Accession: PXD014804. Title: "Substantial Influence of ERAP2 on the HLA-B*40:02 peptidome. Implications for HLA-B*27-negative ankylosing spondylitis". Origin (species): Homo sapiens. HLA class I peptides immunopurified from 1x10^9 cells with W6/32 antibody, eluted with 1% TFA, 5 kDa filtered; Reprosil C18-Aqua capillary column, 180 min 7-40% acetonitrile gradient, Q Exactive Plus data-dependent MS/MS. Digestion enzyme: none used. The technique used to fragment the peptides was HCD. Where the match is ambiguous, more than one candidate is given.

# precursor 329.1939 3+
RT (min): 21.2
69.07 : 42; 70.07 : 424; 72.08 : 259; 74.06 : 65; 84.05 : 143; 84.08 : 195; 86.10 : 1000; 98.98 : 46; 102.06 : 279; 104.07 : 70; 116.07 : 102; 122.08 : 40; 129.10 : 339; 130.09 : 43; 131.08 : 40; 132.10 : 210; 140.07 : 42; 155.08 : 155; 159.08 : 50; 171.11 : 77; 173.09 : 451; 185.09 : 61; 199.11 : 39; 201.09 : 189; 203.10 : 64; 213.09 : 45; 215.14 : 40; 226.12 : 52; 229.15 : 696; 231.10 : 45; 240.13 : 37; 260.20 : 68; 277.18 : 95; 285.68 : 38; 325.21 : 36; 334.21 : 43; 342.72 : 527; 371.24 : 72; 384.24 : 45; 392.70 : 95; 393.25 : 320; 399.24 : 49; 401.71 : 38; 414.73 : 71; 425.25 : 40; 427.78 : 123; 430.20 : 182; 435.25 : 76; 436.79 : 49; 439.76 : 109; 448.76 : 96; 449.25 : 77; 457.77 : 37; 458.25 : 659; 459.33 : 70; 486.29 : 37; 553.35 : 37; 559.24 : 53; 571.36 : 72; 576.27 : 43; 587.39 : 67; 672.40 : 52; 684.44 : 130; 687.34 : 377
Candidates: {"AETPQAKKI": "high"}
Elemental formula: C43H76N12O14
Calculated monoisotopic mass: 984.5604 Da
Share of listed intensity explained: 53%
Cleavages seen: 7 of 8
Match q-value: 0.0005
Source protein: Nucleolar and coiled-body phosphoprotein 1 (NOLC1, Q14978)
Protein positions: 595-603
Protein's organism: Homo sapiens
Observed mass: 984.560 Da
Annotation: 70.07 imm. P | 74.06 imm. T | 84.05 imm. E-H2O | 84.08 imm. K-NH3 | 86.10 imm. L/I | 102.06 imm. E | 132.10 y(1) | 171.11 internal TP-CO | 173.09 a(2) | 199.11 internal TP | 201.09 b(2) | 203.10 internal ET-CO | 213.09 internal ET-H2O | 226.12 internal PQ | 231.10 internal ET | 260.20 y(2) | 285.68 y(5)-NH3++ | 334.21 y(6)-NH3++ | 342.72 y(6)++ | 384.24 y(7)-H2O++ | 393.25 y(7)++ | 425.25 internal PQAK | 448.76 y(8)-H2O++ | 449.25 y(8)-NH3++ | 457.77 y(8)++ | 459.33 y(4) | 553.35 internal PQAKK | 587.39 y(5) | 684.44 y(6)